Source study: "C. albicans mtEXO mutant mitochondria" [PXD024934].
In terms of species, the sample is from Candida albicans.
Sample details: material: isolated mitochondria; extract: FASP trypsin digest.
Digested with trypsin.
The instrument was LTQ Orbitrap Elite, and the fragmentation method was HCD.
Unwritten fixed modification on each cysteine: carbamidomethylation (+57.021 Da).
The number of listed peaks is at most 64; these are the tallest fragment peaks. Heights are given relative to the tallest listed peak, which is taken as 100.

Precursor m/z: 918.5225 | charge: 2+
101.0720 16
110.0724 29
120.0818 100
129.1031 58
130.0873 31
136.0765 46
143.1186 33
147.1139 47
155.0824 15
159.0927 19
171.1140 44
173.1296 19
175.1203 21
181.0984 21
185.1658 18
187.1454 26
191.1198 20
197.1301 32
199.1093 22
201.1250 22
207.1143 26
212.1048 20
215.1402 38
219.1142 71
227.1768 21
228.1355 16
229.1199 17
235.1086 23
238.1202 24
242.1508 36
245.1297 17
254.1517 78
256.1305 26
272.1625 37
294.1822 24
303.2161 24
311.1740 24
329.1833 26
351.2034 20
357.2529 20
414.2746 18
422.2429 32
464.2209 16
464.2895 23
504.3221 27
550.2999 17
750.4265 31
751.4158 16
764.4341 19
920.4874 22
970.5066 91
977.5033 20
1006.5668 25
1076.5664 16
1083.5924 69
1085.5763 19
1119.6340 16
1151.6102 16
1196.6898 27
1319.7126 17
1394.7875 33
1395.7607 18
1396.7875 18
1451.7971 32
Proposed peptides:
* LTGLGPTILGYSLQGAFK, 0.99
PTMs: none; Calculated monoisotopic mass: 1835.0193 Da; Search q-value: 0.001; Organism: Candida albicans; Measured neutral mass: 1835.030 Da
Peak assignments: {"120.0818": "imm(F)", "970.5066": "y_9", "254.1517": "b_3-H2O", "219.1142": "internal AF", "1083.5924": "y_10", "129.1031": "y_1-H2O", "147.1139": "y_1", "136.0765": "imm(Y)", "171.1140": "internal GL", "215.1402": "b_2", "272.1625": "b_3", "242.1508": "internal LQ", "1394.7875": "y_13", "143.1186": "internal GL-CO", "197.1301": "b_2-H2O", "422.2429": "y_4", "1451.7971": "y_14", "130.0873": "y_1-NH3", "750.4265": "y_7", "1196.6898": "y_11", "329.1833": "internal SLQ", "187.1454": "a_2", "256.1305": "internal GPT", "294.1822": "y_2", "311.1740": "internal SLQ-H2O", "238.1202": "internal GPT-H2O", "201.1250": "internal SL", "199.1093": "internal PT", "181.0984": "internal PT-H2O", "227.1768": "internal IL", "191.1198": "internal AF-CO", "173.1296": "internal SL-CO", "1396.7875": "b_14-H2O", "550.2999": "y_5", "228.1355": "internal GLG", "101.0720": "imm(Q)", "155.0824": "internal GP"}